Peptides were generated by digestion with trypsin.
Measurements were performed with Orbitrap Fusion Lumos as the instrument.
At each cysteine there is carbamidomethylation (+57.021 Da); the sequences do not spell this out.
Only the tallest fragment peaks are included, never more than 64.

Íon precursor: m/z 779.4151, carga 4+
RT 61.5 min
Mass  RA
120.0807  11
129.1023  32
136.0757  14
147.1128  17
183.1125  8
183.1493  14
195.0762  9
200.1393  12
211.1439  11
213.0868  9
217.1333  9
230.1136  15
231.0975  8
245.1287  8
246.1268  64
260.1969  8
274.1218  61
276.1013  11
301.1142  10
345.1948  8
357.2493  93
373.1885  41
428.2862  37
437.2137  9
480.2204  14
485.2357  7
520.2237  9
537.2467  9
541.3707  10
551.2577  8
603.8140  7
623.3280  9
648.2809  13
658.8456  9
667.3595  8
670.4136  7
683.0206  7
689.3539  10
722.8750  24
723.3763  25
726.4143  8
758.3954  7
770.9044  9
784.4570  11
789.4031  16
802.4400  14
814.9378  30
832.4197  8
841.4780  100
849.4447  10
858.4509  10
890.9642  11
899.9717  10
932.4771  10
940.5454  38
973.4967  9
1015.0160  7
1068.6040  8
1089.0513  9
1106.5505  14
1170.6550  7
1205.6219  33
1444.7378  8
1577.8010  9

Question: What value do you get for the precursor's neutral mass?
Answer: Multiplying (m/z − 1.00728) by 4 gives a neutral mass of 3113.631 Da.

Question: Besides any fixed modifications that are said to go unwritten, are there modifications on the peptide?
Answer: No reportable modification.

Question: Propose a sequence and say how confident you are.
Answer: AKLDANLKDFEAQLASTETQVGNELAPLK - secure

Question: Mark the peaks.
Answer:
y1 147.1128
y2 260.1969
y3 357.2493
y4 428.2862
y5 541.3707
y6 670.4136
y7 784.4570
y8 841.4780
y9 940.5454
y10 1068.6040
b2 200.1393
b7 726.4143
b11^2+ 623.3280
b12^2+ 658.8456
b13 1444.7378
b13^2+ 722.8750
b15^2+ 814.9378
b16^2+ 858.4509
b18^2+ 973.4967
b19^3+ 683.0206
y1-H2O 129.1023
b2-NH3 183.1125
b14-NH3^2+ 770.9044
b16-H2O^2+ 849.4447
b19-H2O^2+ 1015.0160
PL-CO internal 183.1493
PL internal 211.1439
TE-H2O internal 213.0868
TQ internal 230.1136
TE internal 231.0975
DAN internal 301.1142
immonium F 120.0807
b13^2+ isotope 723.3763

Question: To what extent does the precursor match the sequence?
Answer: The m/z should be 779.4134 in theory, so the error is +2.2 ppm.

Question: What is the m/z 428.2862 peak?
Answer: m/z 428.2862, ion y4, the last 4 residues (APLK), charge 1+.